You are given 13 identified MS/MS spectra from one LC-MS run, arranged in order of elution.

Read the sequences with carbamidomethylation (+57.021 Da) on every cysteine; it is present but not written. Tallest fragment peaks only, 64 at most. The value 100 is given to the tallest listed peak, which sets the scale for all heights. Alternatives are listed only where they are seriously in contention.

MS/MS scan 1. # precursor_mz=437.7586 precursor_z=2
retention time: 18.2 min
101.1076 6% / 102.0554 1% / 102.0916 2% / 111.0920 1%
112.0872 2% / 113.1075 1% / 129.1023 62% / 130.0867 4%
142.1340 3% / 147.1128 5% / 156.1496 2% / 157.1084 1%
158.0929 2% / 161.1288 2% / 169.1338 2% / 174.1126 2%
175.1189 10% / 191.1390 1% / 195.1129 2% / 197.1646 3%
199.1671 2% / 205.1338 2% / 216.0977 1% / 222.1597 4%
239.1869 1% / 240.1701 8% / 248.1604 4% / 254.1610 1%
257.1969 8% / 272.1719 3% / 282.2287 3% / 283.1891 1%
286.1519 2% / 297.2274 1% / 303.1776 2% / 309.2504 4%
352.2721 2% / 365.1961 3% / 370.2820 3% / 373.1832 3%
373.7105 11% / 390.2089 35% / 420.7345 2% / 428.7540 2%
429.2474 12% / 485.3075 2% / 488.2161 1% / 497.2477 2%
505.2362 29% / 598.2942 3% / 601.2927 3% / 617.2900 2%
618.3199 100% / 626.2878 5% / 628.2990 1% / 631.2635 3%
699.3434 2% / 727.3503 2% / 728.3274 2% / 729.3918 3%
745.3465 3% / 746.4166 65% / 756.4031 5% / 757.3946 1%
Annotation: 101.1076 [a1] | 112.0872 [immonium R-NH3] | 157.1084 [y1-H2O] | 158.0929 [y1-NH3] | 175.1189 [y1] | 216.0977 [internal-SQ] | 239.1869 [b2-H2O] | 240.1701 [b2-NH3] | 257.1969 [b2] | 286.1519 [y2-NH3] | 303.1776 [y2] | 352.2721 [b3-H2O] | 365.1961 [y6-NH3++] | 370.2820 [b3] | 373.1832 [y3-NH3] | 373.7105 [y6++] | 390.2089 [y3] | 428.7540 [precursor-H2O++] | 429.2474 [precursor-NH3++] | 485.3075 [b4] | 505.2362 [y4] | 601.2927 [y5-NH3] | 618.3199 [y5] | 729.3918 [y6-NH3] | 746.4166 [y6]
Candidates: {"KKIDSQR": "99%"}
Formula: C36H67N13O12
Precursor mass error: -0.6 ppm
Protein's organism: Homo sapiens

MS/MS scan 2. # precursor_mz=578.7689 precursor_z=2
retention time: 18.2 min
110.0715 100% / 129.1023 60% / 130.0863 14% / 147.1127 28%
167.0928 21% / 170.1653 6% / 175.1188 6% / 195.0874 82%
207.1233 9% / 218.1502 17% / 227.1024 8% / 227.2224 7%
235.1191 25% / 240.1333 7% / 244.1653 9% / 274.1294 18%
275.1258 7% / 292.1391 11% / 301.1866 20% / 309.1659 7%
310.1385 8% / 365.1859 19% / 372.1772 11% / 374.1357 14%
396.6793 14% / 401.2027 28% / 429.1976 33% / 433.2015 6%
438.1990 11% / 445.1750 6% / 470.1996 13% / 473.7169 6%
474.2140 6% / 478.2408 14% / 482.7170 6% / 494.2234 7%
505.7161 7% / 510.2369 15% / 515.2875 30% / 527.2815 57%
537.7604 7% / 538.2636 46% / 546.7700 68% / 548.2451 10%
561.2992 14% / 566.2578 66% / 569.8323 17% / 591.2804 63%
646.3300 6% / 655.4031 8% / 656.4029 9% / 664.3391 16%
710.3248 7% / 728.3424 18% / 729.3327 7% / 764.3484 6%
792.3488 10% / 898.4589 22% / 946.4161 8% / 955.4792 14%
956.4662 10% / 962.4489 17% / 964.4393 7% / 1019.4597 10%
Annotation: 110.0715 [immonium H] | 129.1023 [y1-H2O] | 130.0863 [y1-NH3] | 147.1127 [y1] | 167.0928 [a2] | 195.0874 [b2] | 207.1233 [internal-PH-CO] | 218.1502 [y2] | 227.1024 [internal-PE] | 235.1191 [internal-PH] | 274.1294 [b3-H2O] | 275.1258 [internal-HH] | 292.1391 [b3] | 301.1866 [y3-CH4SO] | 365.1859 [y3] | 372.1772 [internal-PHH] | 374.1357 [internal-PEM(+15.99)] | 396.6793 [b7++] | 401.2027 [a4] | 429.1976 [b4] | 433.2015 [y7++] | 445.1750 [internal-PEM(+15.99)A] | 470.1996 [b8++] | 478.2408 [y9-CH4SO++] | 494.2234 [y4] | 505.7161 [b9++] | 510.2369 [y9++] | 527.2815 [y5-CH4SO] | 538.2636 [a5] | 546.7700 [precursor-CH4SO++] | 548.2451 [b5-H2O] | 566.2578 [b5] | 591.2804 [y5] | 664.3391 [y6-CH4SO] | 710.3248 [y6-H2O] | 728.3424 [y6] | 792.3488 [b7] | 955.4792 [y9-CH4SO] | 962.4489 [y8] | 1019.4597 [y9]
Candidates: {"HGPHHPEM(+15.99)AK": "99%"}
Formula: C49H73N17O14S
Precursor mass error: -1.0 ppm
Protein's organism: Homo sapiens

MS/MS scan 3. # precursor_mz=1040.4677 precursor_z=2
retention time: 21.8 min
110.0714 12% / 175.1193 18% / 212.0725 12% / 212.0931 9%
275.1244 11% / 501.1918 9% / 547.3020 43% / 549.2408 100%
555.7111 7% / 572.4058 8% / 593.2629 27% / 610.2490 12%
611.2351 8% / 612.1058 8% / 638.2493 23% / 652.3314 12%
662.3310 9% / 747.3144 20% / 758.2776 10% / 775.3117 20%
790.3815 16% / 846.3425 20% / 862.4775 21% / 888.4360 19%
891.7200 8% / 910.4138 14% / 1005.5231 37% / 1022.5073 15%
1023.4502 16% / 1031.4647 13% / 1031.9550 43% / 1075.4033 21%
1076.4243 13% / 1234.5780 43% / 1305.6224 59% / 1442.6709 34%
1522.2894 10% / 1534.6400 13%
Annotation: 110.0714 [immonium H] | 175.1193 [y1] | 275.1244 [internal-HH] | 501.1918 [b4] | 547.3020 [y4] | 638.2493 [b5] | 662.3310 [y5] | 747.3144 [a6] | 758.2776 [b6-NH3] | 775.3117 [b6] | 790.3815 [y14++] | 846.3425 [b7] | 910.4138 [y16-NH3++] | 1005.5231 [y8] | 1031.4647 [precursor-H2O++] | 1031.9550 [precursor-NH3++] | 1075.4033 [b10] | 1234.5780 [y11] | 1305.6224 [y12] | 1442.6709 [y13]
Candidates: {"NEQEHHAGGDSQKDIMQR": "90%"}
Formula: C82H130N30O32S
Precursor mass error: +1.0 ppm
Protein's organism: Homo sapiens

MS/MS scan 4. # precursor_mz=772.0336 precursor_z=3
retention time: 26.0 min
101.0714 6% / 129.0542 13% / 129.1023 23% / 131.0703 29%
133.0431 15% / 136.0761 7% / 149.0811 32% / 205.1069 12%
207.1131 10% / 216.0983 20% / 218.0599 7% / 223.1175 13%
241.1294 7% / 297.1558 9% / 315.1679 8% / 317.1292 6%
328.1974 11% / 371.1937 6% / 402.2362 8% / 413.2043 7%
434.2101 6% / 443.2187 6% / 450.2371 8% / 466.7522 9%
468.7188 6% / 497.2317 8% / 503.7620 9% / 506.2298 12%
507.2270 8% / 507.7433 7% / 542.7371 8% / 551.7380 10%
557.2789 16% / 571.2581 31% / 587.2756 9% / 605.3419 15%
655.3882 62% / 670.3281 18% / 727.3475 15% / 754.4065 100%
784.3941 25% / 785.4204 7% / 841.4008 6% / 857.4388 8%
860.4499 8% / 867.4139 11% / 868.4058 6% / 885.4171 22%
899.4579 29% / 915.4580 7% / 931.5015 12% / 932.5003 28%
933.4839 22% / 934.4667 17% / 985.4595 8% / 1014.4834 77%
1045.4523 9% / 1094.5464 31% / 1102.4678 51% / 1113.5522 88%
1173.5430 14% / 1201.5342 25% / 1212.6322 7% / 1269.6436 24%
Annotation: 101.0714 [immonium Q] | 129.1023 [y1-H2O] | 133.0431 [immonium C(cam)] | 216.0983 [internal-GGT] | 218.0599 [internal-CG] | 315.1679 [internal-VGGT] | 317.1292 [internal-CGV] | 328.1974 [y6++] | 371.1937 [internal-GVVD] | 402.2362 [y4] | 434.2101 [b9-H2O++] | 450.2371 [y8++] | 507.7433 [y9++] | 542.7371 [b11-H2O++] | 551.7380 [b11++] | 557.2789 [y10++] | 571.2581 [b5] | 655.3882 [y6] | 670.3281 [b6] | 727.3475 [b7] | 867.4139 [b9-H2O] | 885.4171 [b9] | 899.4579 [y8] | 1014.4834 [y9] | 1045.4523 [b10] | 1102.4678 [b11] | 1113.5522 [y10] | 1173.5430 [a12] | 1201.5342 [b12] | 1212.6322 [y11] | 1269.6436 [y12]
Candidates: {"NRQGDVGGTCGVVDDEPRPTGK": "99%"}
Formula: C92H152N32O36S
Precursor mass error: +0.9 ppm
Protein's organism: Homo sapiens

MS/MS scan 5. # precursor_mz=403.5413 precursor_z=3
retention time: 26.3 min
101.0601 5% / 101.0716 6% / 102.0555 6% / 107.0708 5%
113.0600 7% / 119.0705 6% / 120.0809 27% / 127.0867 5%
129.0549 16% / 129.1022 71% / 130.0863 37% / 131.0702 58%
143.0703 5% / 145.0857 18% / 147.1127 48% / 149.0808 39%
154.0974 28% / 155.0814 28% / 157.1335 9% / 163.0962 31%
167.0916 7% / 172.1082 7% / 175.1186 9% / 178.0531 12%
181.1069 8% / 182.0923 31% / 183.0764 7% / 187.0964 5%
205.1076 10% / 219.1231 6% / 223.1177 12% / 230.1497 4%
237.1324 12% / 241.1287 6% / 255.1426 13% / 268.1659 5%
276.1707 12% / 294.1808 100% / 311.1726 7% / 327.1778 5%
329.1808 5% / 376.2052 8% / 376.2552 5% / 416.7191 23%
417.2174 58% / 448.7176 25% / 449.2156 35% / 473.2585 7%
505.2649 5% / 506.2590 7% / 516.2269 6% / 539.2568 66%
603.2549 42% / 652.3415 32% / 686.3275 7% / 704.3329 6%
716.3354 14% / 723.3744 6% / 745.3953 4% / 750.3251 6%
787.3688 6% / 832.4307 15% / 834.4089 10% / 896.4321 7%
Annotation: 101.0716 [a1] | 120.0809 [immonium F] | 129.1022 [y1-H2O] | 130.0863 [y1-NH3] | 147.1127 [y1] | 172.1082 [a2] | 182.0923 [b2-H2O] | 183.0764 [b2-NH3] | 205.1076 [y3++] | 276.1707 [y2-H2O] | 294.1808 [y2] | 416.7191 [y7-CH4SO++] | 448.7176 [y7++] | 449.2156 [b8-H2O++] | 473.2585 [y8-CH4SO++] | 505.2649 [y8++] | 506.2590 [y4] | 516.2269 [internal-M(+15.99)RPD] | 686.3275 [b6-NH3] | 745.3953 [y6-CH4SO] | 832.4307 [y7-CH4SO] | 896.4321 [y7]
Candidates: {"QAISM(+15.99)RPDFK": "99%"}
Formula: C52H85N15O16S
Precursor mass error: +0.1 ppm
Protein's organism: Homo sapiens

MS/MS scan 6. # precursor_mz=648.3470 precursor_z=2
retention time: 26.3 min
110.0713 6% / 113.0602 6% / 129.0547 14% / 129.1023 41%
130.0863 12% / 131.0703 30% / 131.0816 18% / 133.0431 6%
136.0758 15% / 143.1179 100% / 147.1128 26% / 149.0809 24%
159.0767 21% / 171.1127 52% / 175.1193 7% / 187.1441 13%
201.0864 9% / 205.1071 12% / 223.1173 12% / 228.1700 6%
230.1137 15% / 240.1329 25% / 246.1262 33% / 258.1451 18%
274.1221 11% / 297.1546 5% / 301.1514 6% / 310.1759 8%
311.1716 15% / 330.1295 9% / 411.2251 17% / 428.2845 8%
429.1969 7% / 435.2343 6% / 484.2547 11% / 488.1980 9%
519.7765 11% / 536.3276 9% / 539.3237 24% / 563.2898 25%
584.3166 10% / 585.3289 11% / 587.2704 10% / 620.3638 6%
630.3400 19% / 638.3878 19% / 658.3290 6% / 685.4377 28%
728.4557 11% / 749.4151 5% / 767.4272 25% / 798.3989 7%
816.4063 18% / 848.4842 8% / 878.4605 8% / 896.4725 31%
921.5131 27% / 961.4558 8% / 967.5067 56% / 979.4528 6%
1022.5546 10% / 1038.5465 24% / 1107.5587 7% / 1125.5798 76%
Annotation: 129.1023 [y1-H2O] | 130.0863 [y1-NH3] | 131.0816 [internal-SA-CO] | 136.0758 [immonium Y] | 143.1179 [a2] | 147.1128 [y1] | 159.0767 [internal-SA] | 171.1127 [b2] | 201.0864 [internal-AE] | 228.1700 [internal-VK] | 230.1137 [internal-SAA] | 240.1329 [b3-H2O] | 258.1451 [b3] | 310.1759 [y2] | 311.1716 [b4-H2O] | 330.1295 [internal-AEE] | 411.2251 [y3] | 429.1969 [internal-AEEV] | 484.2547 [y8++] | 519.7765 [y9++] | 539.3237 [y4] | 563.2898 [y10++] | 638.3878 [y5] | 749.4151 [y6-H2O] | 767.4272 [y6] | 878.4605 [y7-H2O] | 896.4725 [y7] | 967.5067 [y8] | 1038.5465 [y9] | 1107.5587 [y10-H2O] | 1125.5798 [y10]
Candidates: {"AVSAAEEVKTYK": "99%"}
Formula: C57H94N14O20
Precursor mass error: +2.0 ppm
Protein's organism: Homo sapiens

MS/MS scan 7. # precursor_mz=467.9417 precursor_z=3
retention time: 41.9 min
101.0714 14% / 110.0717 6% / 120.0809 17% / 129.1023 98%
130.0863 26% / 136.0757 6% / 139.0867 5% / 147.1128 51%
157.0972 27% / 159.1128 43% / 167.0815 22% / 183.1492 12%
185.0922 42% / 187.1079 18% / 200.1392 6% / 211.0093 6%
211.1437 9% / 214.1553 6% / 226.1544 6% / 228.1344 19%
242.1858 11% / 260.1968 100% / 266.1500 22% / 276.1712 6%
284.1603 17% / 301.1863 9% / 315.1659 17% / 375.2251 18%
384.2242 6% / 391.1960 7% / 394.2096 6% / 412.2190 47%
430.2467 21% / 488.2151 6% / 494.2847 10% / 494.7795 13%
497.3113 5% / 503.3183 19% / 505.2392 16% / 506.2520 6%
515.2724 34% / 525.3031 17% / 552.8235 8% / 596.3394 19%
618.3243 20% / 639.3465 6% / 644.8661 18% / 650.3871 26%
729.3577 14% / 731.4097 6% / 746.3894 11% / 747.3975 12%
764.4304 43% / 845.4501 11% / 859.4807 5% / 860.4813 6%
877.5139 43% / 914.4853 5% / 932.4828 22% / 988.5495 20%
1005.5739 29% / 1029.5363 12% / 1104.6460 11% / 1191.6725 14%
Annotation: 101.0714 [immonium Q] | 120.0809 [immonium F] | 129.1023 [y1-H2O] | 130.0863 [y1-NH3] | 147.1128 [y1] | 157.0972 [internal-PS-CO] | 159.1128 [internal-SV-CO] | 167.0815 [internal-PS-H2O] | 183.1492 [a2] | 185.0922 [internal-PS] | 187.1079 [internal-SV] | 200.1392 [internal-VQ-CO] | 211.1437 [b2] | 228.1344 [internal-VQ] | 242.1858 [y2-H2O] | 260.1968 [y2] | 266.1500 [internal-PSV-H2O] | 276.1712 [internal-FK] | 284.1603 [internal-PSV] | 315.1659 [internal-SVQ] | 375.2251 [y3] | 391.1960 [internal-FKD] | 412.2190 [internal-PSVQ] | 430.2467 [y11+++] | 494.2847 [y8-H2O++] | 494.7795 [y8-NH3++] | 497.3113 [a5] | 503.3183 [y4] | 505.2392 [internal-NFKD] | 525.3031 [b5] | 552.8235 [y9++] | 596.3394 [y10++] | 639.3465 [internal-PSVQIN] | 644.8661 [y11++] | 650.3871 [y5] | 747.3975 [y6-NH3] | 764.4304 [y6] | 860.4813 [y7-NH3] | 877.5139 [y7] | 988.5495 [y8-NH3] | 1005.5739 [y8] | 1104.6460 [y9] | 1191.6725 [y10]
Candidates: {"IPSVQINFKDLK": "99%"}
Formula: C65H108N16O18
Precursor mass error: +0.4 ppm
Protein's organism: Homo sapiens

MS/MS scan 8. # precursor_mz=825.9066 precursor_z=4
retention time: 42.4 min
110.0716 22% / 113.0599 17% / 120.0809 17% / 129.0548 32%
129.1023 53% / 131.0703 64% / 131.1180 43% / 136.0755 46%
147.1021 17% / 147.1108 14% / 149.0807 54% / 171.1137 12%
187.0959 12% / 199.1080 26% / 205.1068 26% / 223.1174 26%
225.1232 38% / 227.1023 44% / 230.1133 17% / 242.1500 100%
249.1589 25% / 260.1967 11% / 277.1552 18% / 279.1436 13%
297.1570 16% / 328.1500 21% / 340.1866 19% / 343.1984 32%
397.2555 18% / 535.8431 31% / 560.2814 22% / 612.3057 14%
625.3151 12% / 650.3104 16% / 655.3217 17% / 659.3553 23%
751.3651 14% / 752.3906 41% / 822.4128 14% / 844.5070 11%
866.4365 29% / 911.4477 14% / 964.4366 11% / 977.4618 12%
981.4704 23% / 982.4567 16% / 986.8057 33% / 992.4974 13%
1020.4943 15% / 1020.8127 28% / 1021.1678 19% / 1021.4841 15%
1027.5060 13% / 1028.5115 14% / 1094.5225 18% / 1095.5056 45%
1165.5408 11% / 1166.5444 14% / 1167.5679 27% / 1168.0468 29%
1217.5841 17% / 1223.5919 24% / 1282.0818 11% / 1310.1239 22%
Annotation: 110.0716 [immonium H] | 120.0809 [immonium F] | 129.1023 [y1-H2O] | 136.0755 [immonium Y] | 147.1108 [y1] | 225.1232 [b2-NH3] | 242.1500 [b2] | 260.1967 [y2] | 328.1500 [internal-TPE] | 340.1866 [internal-PEL] | 343.1984 [b3] | 397.2555 [y3] | 612.3057 [y10++] | 625.3151 [internal-PELGEV] | 752.3906 [y6] | 866.4365 [y7] | 911.4477 [y23+++] | 964.4366 [y8-NH3] | 981.4704 [y8] | 986.8057 [y25+++] | 1020.4943 [y26+++] | 1021.4841 [y17-NH3++] | 1095.5056 [y9] | 1167.5679 [y19++] | 1223.5919 [y10] | 1310.1239 [y22++]
Candidates: {"IQTPELGEVFQNKDSDYLKNDNPEEHLK": "90%"}
Formula: C144H222N38O51
Precursor mass error: +0.8 ppm
Protein's organism: Homo sapiens

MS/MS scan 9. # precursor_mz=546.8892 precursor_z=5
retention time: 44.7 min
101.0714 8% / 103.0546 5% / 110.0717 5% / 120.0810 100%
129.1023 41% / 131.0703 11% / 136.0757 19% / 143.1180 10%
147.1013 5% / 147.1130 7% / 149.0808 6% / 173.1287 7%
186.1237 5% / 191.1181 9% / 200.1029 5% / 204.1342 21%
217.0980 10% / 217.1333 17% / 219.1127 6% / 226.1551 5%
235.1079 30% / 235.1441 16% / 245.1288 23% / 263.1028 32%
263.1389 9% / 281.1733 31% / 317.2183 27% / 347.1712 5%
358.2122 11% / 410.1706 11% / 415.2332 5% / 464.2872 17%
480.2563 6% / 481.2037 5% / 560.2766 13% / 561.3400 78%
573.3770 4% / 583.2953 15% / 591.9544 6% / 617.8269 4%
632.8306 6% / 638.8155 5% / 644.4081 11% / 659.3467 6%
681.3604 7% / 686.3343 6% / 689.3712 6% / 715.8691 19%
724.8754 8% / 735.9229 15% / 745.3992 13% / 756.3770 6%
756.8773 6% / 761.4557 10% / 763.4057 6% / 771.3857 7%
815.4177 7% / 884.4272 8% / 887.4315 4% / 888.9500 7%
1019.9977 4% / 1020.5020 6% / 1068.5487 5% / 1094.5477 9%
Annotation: 101.0714 [immonium Q] | 110.0717 [immonium H] | 120.0810 [immonium F] | 129.1023 [y1-H2O] | 147.1130 [y1] | 186.1237 [y2-H2O] | 191.1181 [internal-FA-CO] | 200.1029 [internal-AQ] | 204.1342 [y2] | 217.1333 [internal-PF-CO] | 219.1127 [internal-FA] | 235.1079 [a2] | 245.1288 [internal-PF] | 263.1028 [b2] | 281.1733 [y5++] | 317.2183 [y3] | 347.1712 [internal-FAQ] | 358.2122 [internal-LPF] | 410.1706 [b3] | 415.2332 [internal-PFLG] | 464.2872 [y4] | 480.2563 [internal-PREP] | 481.2037 [b4] | 561.3400 [y5] | 591.9544 [b15+++] | 686.3343 [b18+++] | 756.3770 [b20+++] | 761.4557 [y7] | 887.4315 [b15++] | 1019.9977 [b18-H2O++] | 1020.5020 [b18-H2O++ isotope]
Candidates: {"FDFAQPQHSHVPREPPVSLPFLGK": "90%"}
Formula: C128H188N34O33
Precursor mass error: +0.7 ppm
Protein's organism: Homo sapiens

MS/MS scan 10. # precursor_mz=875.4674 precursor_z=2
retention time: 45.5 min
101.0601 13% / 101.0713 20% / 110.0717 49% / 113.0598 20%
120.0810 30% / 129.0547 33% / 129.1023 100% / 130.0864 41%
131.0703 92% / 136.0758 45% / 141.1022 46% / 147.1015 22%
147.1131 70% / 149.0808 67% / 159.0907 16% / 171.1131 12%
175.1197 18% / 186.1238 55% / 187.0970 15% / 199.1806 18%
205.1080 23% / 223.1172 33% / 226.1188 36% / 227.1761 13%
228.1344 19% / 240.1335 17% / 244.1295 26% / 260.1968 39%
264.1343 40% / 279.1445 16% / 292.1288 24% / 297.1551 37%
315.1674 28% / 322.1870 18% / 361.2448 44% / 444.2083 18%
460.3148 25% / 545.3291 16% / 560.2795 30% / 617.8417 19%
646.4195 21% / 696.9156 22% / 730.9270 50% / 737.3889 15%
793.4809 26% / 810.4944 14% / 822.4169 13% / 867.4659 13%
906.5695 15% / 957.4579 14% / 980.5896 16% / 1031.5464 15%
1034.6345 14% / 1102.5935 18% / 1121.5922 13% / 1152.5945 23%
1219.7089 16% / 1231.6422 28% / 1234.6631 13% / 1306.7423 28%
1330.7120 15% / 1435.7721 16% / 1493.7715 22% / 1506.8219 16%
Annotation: 101.0713 [immonium Q] | 120.0810 [immonium F] | 129.1023 [y1-H2O] | 130.0864 [y1-NH3] | 147.1131 [y1] | 226.1188 [b2-H2O] | 244.1295 [b2] | 260.1968 [y2] | 297.1551 [b3-H2O] | 315.1674 [b3] | 361.2448 [y3] | 444.2083 [b4] | 460.3148 [y4] | 646.4195 [y6] | 793.4809 [y7] | 906.5695 [y8] | 957.4579 [b9] | 1034.6345 [y9] | 1219.7089 [y11] | 1306.7423 [y12] | 1435.7721 [y13] | 1506.8219 [y14]
Candidates: {"DKAESGQQLFSVVTLK": "90%"}
Formula: C77H128N20O26
Precursor mass error: -6.1 ppm
Protein's organism: Homo sapiens

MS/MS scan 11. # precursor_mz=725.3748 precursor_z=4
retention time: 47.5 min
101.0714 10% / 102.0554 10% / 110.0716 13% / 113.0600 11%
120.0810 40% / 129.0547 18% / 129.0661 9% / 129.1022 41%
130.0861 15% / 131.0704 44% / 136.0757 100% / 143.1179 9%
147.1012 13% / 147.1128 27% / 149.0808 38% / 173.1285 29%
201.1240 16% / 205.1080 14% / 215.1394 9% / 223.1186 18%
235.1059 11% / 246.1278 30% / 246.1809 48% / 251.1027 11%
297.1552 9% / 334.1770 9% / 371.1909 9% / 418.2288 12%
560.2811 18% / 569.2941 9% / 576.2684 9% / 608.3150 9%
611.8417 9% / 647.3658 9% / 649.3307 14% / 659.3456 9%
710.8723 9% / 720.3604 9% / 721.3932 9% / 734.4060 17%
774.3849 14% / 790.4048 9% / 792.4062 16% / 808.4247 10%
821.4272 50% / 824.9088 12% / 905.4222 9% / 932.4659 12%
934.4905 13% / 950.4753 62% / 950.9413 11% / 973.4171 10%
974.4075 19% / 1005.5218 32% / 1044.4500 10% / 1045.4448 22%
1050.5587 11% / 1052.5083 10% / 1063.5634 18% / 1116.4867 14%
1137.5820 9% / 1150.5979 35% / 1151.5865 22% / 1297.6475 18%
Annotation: 101.0714 [a2] | 102.0554 [immonium E] | 110.0716 [immonium H] | 120.0810 [immonium F] | 129.0661 [b2] | 129.1022 [y1-H2O] | 130.0861 [y1-NH3] | 136.0757 [immonium Y] | 147.1128 [y1] | 173.1285 [internal-LS-CO] | 201.1240 [internal-LS] | 215.1394 [internal-LT] | 235.1059 [internal-FS] | 246.1809 [y2] | 251.1027 [internal-SY] | 418.2288 [y4] | 569.2941 [b11++] | 608.3150 [b6] | 647.3658 [y6] | 649.3307 [y12++] | 710.8723 [b14-H2O++] | 721.3932 [b7] | 734.4060 [y7] | 774.3849 [y14++] | 792.4062 [b15-H2O++] | 808.4247 [b8] | 821.4272 [y8] | 824.9088 [y15++] | 932.4659 [y9-H2O] | 950.4753 [y9] | 1050.5587 [b10] | 1063.5634 [y10] | 1137.5820 [b11] | 1150.5979 [y11] | 1297.6475 [y12]
Candidates: {"GAVDHKLSLESLTSYFSIESSTKGDVK": "99%"}
Formula: C127H204N32O45
Precursor mass error: +1.5 ppm
Protein's organism: Homo sapiens

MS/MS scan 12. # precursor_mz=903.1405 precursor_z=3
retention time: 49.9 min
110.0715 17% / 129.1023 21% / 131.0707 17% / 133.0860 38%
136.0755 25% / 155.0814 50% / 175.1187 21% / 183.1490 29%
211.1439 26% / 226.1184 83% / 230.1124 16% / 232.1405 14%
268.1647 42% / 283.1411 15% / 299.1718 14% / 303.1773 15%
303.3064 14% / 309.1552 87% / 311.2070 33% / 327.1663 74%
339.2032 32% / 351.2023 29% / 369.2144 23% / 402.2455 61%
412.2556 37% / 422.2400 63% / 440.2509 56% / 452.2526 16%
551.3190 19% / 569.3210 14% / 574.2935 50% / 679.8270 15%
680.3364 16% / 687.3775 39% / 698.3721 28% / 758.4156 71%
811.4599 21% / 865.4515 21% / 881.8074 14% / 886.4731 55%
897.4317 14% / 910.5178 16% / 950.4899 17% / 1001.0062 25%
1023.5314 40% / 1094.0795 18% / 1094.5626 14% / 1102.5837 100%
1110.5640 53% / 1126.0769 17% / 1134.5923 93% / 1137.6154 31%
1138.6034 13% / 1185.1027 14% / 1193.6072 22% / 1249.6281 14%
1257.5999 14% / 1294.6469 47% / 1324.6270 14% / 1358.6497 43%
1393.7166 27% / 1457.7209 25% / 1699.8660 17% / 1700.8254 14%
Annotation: 110.0715 [immonium H] | 155.0814 [internal-PG] | 175.1187 [y1] | 183.1490 [a2] | 211.1439 [b2] | 226.1184 [internal-PGA] | 230.1124 [internal-GAT] | 232.1405 [y2] | 268.1647 [b3] | 303.1773 [y3] | 311.2070 [a4] | 327.1663 [internal-PGAT] | 339.2032 [b4] | 369.2144 [internal-TPGL] | 402.2455 [y4] | 412.2556 [a5] | 422.2400 [b5-H2O] | 440.2509 [b5] | 574.2935 [y6] | 679.8270 [y13++] | 687.3775 [y7] | 758.4156 [y8] | 865.4515 [y26+++] | 881.8074 [precursor-CH4SO+++] | 886.4731 [y9] | 950.4899 [y18++] | 1001.0062 [y19++] | 1023.5314 [y10] | 1102.5837 [y22-CH4SO++] | 1110.5640 [y11] | 1126.0769 [y22-NH3++] | 1134.5923 [y22++] | 1137.6154 [b12] | 1185.1027 [y23++] | 1193.6072 [y12-CH4SO] | 1257.5999 [y12] | 1294.6469 [y13-CH4SO] | 1358.6497 [y13] | 1393.7166 [y14-CH4SO] | 1457.7209 [y14]
Candidates: {"LPGATPGLTTVEIVTM(+15.99)SHQALGDVAGR": "99%"}
Formula: C116H195N33O39S
Precursor mass error: -0.5 ppm
Protein's organism: Homo sapiens

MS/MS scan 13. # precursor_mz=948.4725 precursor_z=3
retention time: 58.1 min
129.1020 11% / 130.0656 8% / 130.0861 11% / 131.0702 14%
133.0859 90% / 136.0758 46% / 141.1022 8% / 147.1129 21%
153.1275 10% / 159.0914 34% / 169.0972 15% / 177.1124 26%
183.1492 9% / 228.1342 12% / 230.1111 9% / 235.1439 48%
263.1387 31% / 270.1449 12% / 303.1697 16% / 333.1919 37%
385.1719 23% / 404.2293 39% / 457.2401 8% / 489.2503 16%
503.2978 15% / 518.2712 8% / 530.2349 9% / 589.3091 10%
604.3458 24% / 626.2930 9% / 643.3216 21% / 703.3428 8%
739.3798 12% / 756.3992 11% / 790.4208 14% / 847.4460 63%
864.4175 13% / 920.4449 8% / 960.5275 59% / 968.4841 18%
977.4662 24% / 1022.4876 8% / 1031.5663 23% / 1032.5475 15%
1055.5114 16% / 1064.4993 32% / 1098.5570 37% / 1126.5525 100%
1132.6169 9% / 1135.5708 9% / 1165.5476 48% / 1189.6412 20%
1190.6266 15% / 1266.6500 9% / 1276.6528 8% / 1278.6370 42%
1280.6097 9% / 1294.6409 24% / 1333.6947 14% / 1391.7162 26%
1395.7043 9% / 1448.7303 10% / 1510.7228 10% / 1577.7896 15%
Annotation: 129.1020 [y1-H2O] | 130.0861 [y1-NH3] | 136.0758 [immonium Y] | 141.1022 [internal-AP-CO] | 147.1129 [y1] | 159.0914 [immonium W] | 169.0972 [internal-AP] | 235.1439 [a2] | 263.1387 [b2] | 270.1449 [internal-PAT] | 333.1919 [y2] | 385.1719 [internal-PATD] | 404.2293 [y3] | 503.2978 [y4] | 604.3458 [y5] | 790.4208 [y6] | 847.4460 [y7] | 960.5275 [y8] | 968.4841 [b8] | 1031.5663 [y9] | 1055.5114 [b9] | 1098.5570 [a10] | 1126.5525 [b10] | 1132.6169 [y10] | 1189.6412 [y11] | 1266.6500 [a12] | 1294.6409 [b12] | 1333.6947 [y13] | 1395.7043 [b13] | 1448.7303 [y14] | 1510.7228 [b14]
Candidates: {"YVLTGRYDSAPATDGSGTALGWTVAWK": "99%"}
Formula: C129H191N33O40
Precursor mass error: +1.1 ppm
Protein's organism: Streptomyces avidinii

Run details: The biological source of the sample is Homo sapiens. Experimental condition: material: cultured cells incubated with human plasma; treatment: human plasma and biotin (TurboID proximity labeling); extract: streptavidin pull-down of biotinylated proteins. The digest was prepared with trypsin. Data were collected with HCD fragmentation on Q Exactive.